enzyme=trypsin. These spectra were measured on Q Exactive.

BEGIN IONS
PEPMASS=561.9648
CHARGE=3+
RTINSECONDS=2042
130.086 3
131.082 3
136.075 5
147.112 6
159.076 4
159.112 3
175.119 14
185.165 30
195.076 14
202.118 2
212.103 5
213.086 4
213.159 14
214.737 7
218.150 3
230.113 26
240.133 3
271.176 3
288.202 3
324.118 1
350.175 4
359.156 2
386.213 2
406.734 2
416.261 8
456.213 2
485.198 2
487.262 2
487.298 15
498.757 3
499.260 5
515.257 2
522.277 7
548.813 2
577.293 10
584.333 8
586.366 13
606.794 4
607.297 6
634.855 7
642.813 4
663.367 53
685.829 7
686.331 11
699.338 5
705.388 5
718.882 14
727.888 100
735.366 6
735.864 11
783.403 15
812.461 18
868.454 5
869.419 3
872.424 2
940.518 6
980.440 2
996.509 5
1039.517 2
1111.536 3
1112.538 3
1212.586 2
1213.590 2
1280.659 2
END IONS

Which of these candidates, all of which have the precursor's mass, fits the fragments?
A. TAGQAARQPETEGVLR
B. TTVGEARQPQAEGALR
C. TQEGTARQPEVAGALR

TQEGTARQPEVAGALR (C). Series b and y, matched ions: 5 for A, 3 for B and 16 for C.

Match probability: 0.99
Peak annotations: 175.119: y1, 288.202: y2, 416.261: y4, 487.298: y5, 586.366: y6, 812.461: y8, 406.734: y8^2, 940.518: y9, 548.813: y10^2, 584.333: y11^2, 634.855: y12^2, 663.367: y13^2, 727.888: y14^2, 230.113: b2, 359.156: b3, 872.424: b8, 271.176: y2-17, 718.882: y14-18^2, 783.403: y15-17^2, 212.103: b2-18, 213.086: b2-17, 202.118: a2, 131.082: int(GT-28), 159.076: int(GT), 386.213: int(GTAR)